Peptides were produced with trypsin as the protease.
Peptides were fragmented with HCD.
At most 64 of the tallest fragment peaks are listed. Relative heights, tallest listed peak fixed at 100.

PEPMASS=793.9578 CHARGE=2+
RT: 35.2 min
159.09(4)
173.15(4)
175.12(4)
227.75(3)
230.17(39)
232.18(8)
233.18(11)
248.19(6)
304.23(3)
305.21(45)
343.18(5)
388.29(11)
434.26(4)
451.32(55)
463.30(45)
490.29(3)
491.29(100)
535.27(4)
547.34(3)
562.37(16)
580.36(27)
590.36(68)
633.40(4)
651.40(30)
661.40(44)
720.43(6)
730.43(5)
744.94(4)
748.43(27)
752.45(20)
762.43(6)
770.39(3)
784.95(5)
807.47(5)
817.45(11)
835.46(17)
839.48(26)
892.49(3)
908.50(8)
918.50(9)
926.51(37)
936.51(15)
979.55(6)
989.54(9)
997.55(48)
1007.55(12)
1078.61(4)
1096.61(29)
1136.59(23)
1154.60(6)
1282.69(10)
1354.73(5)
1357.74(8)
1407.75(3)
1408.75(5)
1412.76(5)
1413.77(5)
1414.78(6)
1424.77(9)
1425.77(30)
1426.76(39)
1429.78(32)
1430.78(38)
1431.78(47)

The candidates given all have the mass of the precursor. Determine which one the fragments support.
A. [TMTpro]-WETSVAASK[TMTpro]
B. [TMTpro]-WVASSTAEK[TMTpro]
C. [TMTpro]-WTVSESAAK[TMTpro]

The answer is B. Counting the matched b and y ions gives 4 for A, 16 for B and 4 for C.

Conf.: high
Ion assignments: 451.32 y1+ +K[TMTpro], 580.36 y2+ +E, 651.40 y3+ +A, 752.45 y4+ +T, 839.48 y5+ +S, 926.51 y6+ +S, 997.55 y7+ +A, 1096.61 y8+ +V, 491.29 b1+ +[TMTpro]-W, 590.36 b2+ +V, 661.40 b3+ +A, 748.43 b4+ +S, 835.46 b5+ +S, 936.51 b6+ +T, 1007.55 b7+ +A, 1136.59 b8+ +E, 908.50 y6-H2O+, 979.55 y7-H2O+, 1078.61 y8-H2O+, 730.43 b4-H2O+, 817.45 b5-H2O+, 918.50 b6-H2O+, 989.54 b7-H2O+, 463.30 a1+, 562.37 a2+, 633.40 a3+, 720.43 a4+, 807.47 a5+, 784.95 precursor-H2O++, 159.09 immonium W, 305.21 tag ion